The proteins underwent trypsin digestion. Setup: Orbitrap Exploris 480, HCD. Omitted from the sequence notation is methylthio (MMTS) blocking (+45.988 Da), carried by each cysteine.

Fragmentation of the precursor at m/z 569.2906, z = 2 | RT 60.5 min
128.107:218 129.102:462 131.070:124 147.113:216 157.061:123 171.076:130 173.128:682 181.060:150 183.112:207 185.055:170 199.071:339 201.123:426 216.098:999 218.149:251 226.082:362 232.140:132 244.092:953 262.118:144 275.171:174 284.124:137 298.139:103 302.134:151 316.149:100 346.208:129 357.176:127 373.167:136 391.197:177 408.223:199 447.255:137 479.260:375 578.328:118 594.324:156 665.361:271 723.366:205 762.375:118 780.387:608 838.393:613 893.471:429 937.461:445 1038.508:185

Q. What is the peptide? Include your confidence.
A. VTVDEFTAGAK, 0.99

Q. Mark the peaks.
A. 173.128 a2, 838.393 y8, 129.102 y1-H2O, 937.461 y9, 201.123 b2, 218.149 y2, 147.113 y1, 183.112 b2-H2O, 723.366 y7, 1038.508 y10, 275.171 y3, 594.324 y6, 447.255 y5, 346.208 y4, 298.139 internal-TVD-H2O, 316.149 internal-TVD

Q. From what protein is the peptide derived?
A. Uncharacterized protein (AXG93_461s1220, A0A176VF96), residues 91 to 101 (other genes whose proteins hold it: 1).

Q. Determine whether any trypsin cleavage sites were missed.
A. Missed cleavages: none.

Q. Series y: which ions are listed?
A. y1, y2, y3, y4, y5, y6, y7, y8, y9 and y10.